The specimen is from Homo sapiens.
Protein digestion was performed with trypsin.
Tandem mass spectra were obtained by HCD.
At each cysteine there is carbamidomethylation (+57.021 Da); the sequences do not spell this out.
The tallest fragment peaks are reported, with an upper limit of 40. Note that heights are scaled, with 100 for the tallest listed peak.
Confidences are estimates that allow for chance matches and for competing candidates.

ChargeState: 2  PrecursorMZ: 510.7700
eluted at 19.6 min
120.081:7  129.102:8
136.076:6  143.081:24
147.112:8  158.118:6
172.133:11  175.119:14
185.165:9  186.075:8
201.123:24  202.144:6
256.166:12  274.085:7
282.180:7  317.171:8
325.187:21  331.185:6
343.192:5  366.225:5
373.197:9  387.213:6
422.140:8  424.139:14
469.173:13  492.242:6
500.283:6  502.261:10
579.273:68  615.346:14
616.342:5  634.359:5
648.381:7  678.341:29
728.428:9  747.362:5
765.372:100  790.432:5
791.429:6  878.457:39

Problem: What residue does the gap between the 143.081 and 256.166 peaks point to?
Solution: Delta = 113.085; match: leucine or isoleucine (L/I) (residue mass 113.084).

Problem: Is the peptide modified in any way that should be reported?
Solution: Yes. Modification list: carbamylation on the N-terminus.

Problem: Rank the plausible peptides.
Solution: [Carbamyl]-VISVSTSER
Probability correct: 99%
Runners-up: none close

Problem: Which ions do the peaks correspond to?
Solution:
175.119 → y(1)
492.242 → y(4)
579.273 → y(5)
678.341 → y(6)
765.372 → y(7)
878.457 → y(8)
143.081 → b(1)
256.166 → b(2)
747.362 → y(7)-H2O
325.187 → b(3)-H2O
502.261 → parent-NH3 2+
201.123 → int. IS

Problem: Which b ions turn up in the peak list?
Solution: b1 and b2.

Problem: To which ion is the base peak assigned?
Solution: m/z 765.372 corresponds to y(7), i.e. the last 7 residues (SVSTSER), charge 1+.